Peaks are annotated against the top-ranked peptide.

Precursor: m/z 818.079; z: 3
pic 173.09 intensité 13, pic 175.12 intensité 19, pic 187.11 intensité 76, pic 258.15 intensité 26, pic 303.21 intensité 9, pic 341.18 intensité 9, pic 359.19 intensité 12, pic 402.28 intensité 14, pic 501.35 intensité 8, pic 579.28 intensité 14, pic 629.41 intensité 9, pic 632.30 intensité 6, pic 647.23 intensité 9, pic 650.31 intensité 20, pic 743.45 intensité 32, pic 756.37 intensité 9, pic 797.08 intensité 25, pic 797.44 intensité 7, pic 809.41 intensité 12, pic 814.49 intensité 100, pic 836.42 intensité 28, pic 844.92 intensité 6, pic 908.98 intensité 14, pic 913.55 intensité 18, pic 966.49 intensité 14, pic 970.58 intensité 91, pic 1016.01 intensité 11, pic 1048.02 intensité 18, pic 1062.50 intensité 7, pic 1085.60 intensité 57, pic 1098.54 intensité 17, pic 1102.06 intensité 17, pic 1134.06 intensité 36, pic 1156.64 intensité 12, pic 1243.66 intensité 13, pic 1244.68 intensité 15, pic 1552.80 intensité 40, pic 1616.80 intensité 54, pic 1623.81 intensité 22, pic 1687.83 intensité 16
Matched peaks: 173.09: internal-AT; 175.12: y1; 187.11: b2; 258.15: b3; 303.21: y2; 341.18: b4-H2O; 359.19: b4; 402.28: y3; 501.35: y4; 629.41: y5; 647.23: internal-PEM(ox)SAD; 743.45: y6; 814.49: y7; 836.42: b8; 913.55: y8; 970.58: y9; 1062.50: b10; 1085.60: y10; 1156.64: y11; 1243.66: y12; 1552.80: y15-CH4SO; 1616.80: y15; 1687.83: y16
Peptide matches:
- SVATYDKAPEM(ox)SADGVANQVVKR	99%
Calculated mass: 2451.2064 Da; Share of listed intensity explained: 72%; Cleavages seen: 18 of 22; Protein: 2,3-bisphosphoglycerate-independent phosphoglycerate mutase (SMACR_03693, A0A8S9A4J1); Precursor neutral mass: 2451.215 Da; Residues the ladder does not order: S1-V2, Y5-K7, P9-E10

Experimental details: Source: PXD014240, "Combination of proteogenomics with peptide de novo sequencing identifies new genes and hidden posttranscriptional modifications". The sample originates from Sordaria macrospora. The sample: strain: R19027 (wild type); genotype: wild type; genome: PRJNA391581; material: mycelium; time: 7 days; medium: BMM liquid medium; method: trypsin digestion, pH 8. Proteolysis: trypsin.